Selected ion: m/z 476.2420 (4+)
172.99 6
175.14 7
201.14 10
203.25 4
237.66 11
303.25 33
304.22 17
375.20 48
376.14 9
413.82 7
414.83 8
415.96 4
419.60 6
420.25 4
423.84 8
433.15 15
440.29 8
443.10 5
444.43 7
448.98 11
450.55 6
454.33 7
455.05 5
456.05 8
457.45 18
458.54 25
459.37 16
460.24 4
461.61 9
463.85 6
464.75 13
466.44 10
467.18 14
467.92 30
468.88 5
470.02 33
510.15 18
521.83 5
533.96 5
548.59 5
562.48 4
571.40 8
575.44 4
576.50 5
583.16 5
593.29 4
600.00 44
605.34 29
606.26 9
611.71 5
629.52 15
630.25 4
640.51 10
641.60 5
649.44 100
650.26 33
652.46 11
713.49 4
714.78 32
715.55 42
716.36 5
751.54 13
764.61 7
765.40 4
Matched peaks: 175.14 [y1 +R], 375.20 [y3 +AE], 237.66 [y4++ +V], 605.34 [y5 +M], 303.25 [y5++], 571.40 [b11++], 600.00 [b12++ +G], 649.44 [b13++ +V], 714.78 [b14++ +M], 764.61 [b15++ +V], 640.51 [b13-H2O++], 510.15 [y9++ or b15+++], 376.14 [y3 isotope], 606.26 [y5 isotope]
Possible peptides: {"GAM[Oxidation]LAHKASEEGVMVAER": "secure, 99%"}
Monoisotopic mass: 1900.9135 Da
Precursor mass error: +13.3 ppm
Intensity explained: 42%
Bond coverage: 6 of 17
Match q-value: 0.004
Order not shown by the fragments: G1-E11, A16-E17

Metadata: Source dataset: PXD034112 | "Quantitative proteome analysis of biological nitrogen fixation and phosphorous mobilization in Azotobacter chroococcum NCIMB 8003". The sample: organism: Azotobacter chroococcum; strain: NCIMB 8003; material: cells. Digestion: trypsin. Instrument and fragmentation method: Orbitrap Fusion, CID. MS2 resolution: low (0.5 m/z tolerance).